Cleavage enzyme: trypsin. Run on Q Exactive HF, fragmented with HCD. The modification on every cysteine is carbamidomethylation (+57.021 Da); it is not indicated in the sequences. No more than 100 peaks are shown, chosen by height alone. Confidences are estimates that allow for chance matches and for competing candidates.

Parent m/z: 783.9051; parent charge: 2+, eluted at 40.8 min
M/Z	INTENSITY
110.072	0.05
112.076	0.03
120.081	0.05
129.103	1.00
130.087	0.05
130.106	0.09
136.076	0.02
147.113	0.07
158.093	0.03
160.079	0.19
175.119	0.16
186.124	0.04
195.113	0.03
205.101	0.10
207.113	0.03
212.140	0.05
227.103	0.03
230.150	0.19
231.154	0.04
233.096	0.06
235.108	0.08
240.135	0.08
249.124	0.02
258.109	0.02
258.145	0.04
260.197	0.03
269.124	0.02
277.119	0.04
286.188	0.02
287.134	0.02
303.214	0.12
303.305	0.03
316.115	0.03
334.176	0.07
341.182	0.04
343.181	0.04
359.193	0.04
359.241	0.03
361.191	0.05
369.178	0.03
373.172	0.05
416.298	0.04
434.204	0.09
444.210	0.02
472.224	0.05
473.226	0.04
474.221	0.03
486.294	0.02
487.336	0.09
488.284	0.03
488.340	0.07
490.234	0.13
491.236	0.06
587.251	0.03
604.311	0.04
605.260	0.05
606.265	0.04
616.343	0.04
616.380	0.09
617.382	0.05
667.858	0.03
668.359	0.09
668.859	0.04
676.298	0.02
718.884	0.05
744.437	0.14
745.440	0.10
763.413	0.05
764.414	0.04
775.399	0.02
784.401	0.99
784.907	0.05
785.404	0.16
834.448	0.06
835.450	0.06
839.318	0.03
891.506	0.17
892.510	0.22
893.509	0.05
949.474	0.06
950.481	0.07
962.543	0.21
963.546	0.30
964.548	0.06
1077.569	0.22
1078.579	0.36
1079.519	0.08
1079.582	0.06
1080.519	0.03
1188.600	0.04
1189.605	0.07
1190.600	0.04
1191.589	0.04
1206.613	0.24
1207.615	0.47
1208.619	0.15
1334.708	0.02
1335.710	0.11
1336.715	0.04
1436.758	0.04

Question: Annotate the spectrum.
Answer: 147.113 (y1), 303.214 (y2), 416.298 (y3), 487.336 (y4), 616.380 (y5), 744.437 (y6), 891.506 (y7), 962.543 (y8), 1077.569 (y9), 1206.613 (y10), 1334.708 (y11), 667.858 (y11++), 233.096 (b2), 361.191 (b3), 490.234 (b4), 605.260 (b5), 676.298 (b6), 129.103 (y1-H2O), 130.087 (y1-NH3), 286.188 (y2-NH3), 1188.600 (y10-H2O), 343.181 (b3-H2O), 472.224 (b4-H2O), 587.251 (b5-H2O), 205.101 (a2), 316.115 (int(EDA)), 341.182 (int(TKE-H2O)), 359.193 (int(TKE)), 373.172 (int(KED)), 444.210 (int(KEDA)), 474.221 (int(TKED)), 120.081 (Imm-F), 130.106 (y1-H2O 13C), 491.236 (b4 13C), 617.382 (y5 13C), 745.440 (y6 13C)

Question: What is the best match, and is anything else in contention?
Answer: MTKEDAFQEAIRK, confident